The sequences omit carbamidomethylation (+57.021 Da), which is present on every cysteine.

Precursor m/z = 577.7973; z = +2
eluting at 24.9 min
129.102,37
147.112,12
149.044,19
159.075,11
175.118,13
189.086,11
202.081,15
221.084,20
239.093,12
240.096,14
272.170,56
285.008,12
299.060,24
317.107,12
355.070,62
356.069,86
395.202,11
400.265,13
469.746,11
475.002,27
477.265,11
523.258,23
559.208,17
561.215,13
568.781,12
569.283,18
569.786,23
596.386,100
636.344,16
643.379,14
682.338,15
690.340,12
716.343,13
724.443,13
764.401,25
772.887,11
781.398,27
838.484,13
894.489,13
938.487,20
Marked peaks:
* 175.118 = y1
* 202.081 = b2
* 272.170 = y2
* 317.107 = b3
* 400.265 = y3
* 559.208 = b5
* 569.283 = parent-NH3^2
* 569.786 = parent-NH3^2 13C
* 596.386 = y5
* 724.443 = y6
* 838.484 = y7
Possible peptides: {"SNDNQPVKPR": "confident"}
Calculated monoisotopic mass: 1153.5840 Da | Share of listed intensity explained: 33% | Bonds covered: 7 of 9 | Neutral mass: 1153.580 Da | Cleavage: one end was not made by the enzyme | Stretches of unproven order: S1-N2, P6-V7

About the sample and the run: Cleaved with trypsin. The instrument in this experiment was LTQ Orbitrap Elite; ions were fragmented by HCD.